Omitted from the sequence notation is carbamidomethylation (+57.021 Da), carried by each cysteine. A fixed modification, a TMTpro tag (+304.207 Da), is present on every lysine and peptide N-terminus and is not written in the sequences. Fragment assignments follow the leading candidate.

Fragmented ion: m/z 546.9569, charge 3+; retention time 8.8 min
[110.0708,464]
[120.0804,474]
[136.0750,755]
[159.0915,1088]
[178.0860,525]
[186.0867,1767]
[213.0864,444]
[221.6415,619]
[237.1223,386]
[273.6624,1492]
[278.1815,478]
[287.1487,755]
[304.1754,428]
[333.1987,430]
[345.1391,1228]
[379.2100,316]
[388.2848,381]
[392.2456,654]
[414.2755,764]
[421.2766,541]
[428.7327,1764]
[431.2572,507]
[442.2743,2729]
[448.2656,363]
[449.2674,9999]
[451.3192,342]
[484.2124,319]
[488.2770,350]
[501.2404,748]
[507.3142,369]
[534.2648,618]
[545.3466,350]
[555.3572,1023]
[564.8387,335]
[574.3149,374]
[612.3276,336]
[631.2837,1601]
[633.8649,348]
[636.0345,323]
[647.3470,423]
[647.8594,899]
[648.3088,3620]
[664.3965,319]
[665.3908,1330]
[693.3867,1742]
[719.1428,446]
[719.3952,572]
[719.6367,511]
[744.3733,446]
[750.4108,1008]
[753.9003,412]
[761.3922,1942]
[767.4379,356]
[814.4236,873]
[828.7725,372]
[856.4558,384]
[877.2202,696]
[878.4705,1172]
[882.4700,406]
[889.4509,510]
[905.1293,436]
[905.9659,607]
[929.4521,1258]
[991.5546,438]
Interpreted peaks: y3 345.1391, y4 501.2404, y5 648.3088, y6 761.3922, y7 889.4509, b1 392.2456, b2 449.2674, b4 693.3867, b5 750.4108, b6 878.4705, b7 991.5546, b9²⁺ 647.8594, b11²⁺ 753.9003, y4-NH3 484.2124, y5-NH3 631.2837, y6-NH3 744.3733, y8-NH3 929.4521, b2-H2O 431.2572, a2 421.2766, a4 665.3908, int. GQ 186.0867, int. PD 213.0864, int. FR 304.1754, Imm-F 120.0804
Candidate: SGPFGQIFRPDN (50%); SGPFGQLFRPDN (50%)
Precursor neutral mass: 1637.849 Da

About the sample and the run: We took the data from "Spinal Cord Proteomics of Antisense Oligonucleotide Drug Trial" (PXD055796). Sample from Homo sapiens. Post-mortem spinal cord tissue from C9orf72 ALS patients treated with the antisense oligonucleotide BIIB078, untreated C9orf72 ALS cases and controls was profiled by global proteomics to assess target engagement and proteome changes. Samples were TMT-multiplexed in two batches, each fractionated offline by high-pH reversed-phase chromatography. Sample details: run type: fraction series; material: spinal cord tissue; extract: high-pH reversed-phase peptide fraction; fraction: 05. enzyme=trypsin. Instrument and fragmentation method: Orbitrap Astral, HCD.